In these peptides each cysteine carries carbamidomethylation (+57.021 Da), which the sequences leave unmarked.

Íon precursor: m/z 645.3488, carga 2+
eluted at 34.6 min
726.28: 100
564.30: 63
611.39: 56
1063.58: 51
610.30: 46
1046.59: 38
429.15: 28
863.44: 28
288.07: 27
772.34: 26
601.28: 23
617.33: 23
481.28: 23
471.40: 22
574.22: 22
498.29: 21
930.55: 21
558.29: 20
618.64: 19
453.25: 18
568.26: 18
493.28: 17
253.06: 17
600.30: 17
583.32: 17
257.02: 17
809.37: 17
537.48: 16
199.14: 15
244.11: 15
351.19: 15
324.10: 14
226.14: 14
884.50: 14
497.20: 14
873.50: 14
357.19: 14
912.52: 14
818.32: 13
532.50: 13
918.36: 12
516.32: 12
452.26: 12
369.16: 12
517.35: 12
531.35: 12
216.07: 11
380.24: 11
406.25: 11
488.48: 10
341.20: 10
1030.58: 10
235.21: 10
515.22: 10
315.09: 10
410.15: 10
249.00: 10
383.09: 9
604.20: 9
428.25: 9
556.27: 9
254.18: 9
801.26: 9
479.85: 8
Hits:
1. LLAEHPAGEQPK	0.99
Chemical formula: C57H92N16O18
Calculated monoisotopic mass: 1288.6776 Da
Precursor mass error: +4.3 ppm
Intensity explained: 29%
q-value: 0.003
Stretches of unproven order: A3-E4, P6-A7, G8-Q10, P11-K12
Interpreted peaks:
726.28: 100 (y7)
564.30: 63 (b5)
611.39: 56 (unknown)
1063.58: 51 (y10)
610.30: 46 (unknown)
1046.59: 38 (b10)
429.15: 28 (unknown)
863.44: 28 (y8)
288.07: 27 (unknown)
772.34: 26 (unknown)
601.28: 23 (unknown)
617.33: 23 (unknown)
481.28: 23 (unknown)
471.40: 22 (unknown)
574.22: 22 (unknown)
498.29: 21 (unknown)
930.55: 21 (unknown)
558.29: 20 (y5)
618.64: 19 (unknown)
453.25: 18 (unknown)
568.26: 18 (unknown)
493.28: 17 (unknown)
253.06: 17 (unknown)
600.30: 17 (unknown)
583.32: 17 (unknown)
257.02: 17 (unknown)
809.37: 17 (unknown)
537.48: 16 (unknown)
199.14: 15 (a2)
244.11: 15 (y2)
351.19: 15 (unknown)
324.10: 14 (unknown)
226.14: 14 (y2-H2O)
884.50: 14 (unknown)
497.20: 14 (unknown)
873.50: 14 (unknown)
357.19: 14 (unknown)
912.52: 14 (unknown)
818.32: 13 (unknown)
532.50: 13 (y10 2+)
918.36: 12 (unknown)
516.32: 12 (unknown)
452.26: 12 (unknown)
369.16: 12 (unknown)
517.35: 12 (unknown)
531.35: 12 (unknown)
216.07: 11 (unknown)
380.24: 11 (unknown)
406.25: 11 (unknown)
488.48: 10 (unknown)
341.20: 10 (unknown)
1030.58: 10 (unknown)
235.21: 10 (unknown)
515.22: 10 (unknown)
315.09: 10 (unknown)
410.15: 10 (unknown)
249.00: 10 (unknown)
383.09: 9 (unknown)
604.20: 9 (unknown)
428.25: 9 (unknown)
556.27: 9 (unknown)
254.18: 9 (unknown)
801.26: 9 (unknown)
479.85: 8 (unknown)

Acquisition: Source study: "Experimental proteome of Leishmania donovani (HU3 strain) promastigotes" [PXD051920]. The sample originates from Leishmania donovani. Mid-log promastigotes lysed in SDS/urea buffer; S-Trap trypsin digestion or short-run SDS-PAGE in-gel digestion with trypsin or chymotrypsin; C18 desalting; nanoLC (180 min gradient, C18) on LTQ-Orbitrap Velos Pro, top-20 DDA with dynamic exclusion. Conditions of this sample: strain: HU3; material: promastigote cells; time: mid-logarithmic growth phase; medium: RPMI with 10% fetal bovine serum and hemin. Digestion of the proteins employed trypsin. Source instrument: LTQ Orbitrap Velos. The fragment scans are low resolution (about ±0.5 m/z).